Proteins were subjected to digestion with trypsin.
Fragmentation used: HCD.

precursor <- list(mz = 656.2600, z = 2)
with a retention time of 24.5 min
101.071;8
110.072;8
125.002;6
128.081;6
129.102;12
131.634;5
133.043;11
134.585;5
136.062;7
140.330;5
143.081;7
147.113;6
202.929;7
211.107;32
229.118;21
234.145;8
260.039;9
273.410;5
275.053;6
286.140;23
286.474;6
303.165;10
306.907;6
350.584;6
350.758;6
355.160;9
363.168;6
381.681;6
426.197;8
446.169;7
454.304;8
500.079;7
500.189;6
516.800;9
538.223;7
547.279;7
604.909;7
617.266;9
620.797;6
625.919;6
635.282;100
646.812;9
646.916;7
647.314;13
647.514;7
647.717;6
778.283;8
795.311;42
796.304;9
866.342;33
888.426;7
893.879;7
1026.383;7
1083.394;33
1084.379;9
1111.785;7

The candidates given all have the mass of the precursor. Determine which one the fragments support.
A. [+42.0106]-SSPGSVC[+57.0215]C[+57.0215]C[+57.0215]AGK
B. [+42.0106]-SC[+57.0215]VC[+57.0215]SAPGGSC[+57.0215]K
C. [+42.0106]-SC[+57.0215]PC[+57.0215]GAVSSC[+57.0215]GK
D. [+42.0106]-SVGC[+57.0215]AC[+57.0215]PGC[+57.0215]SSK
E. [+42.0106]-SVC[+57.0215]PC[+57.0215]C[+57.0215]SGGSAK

D fits best. Tally of matched b and y ions: 1 for A, 1 for B, 2 for C, 11 for D and 3 for E.

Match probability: 99%
Labelled peaks:
y1	147.113
y2	234.145
y5	538.223
y6	635.282
y7	795.311
y8	866.342
y9	1026.383
y10	1083.394
b2	229.118
b3	286.140
b4	446.169
y1-H2O	129.102
y3-H2O	303.165
y6-H2O	617.266
y7-NH3	778.283
b2-H2O	211.107
C(cam) immonium	133.043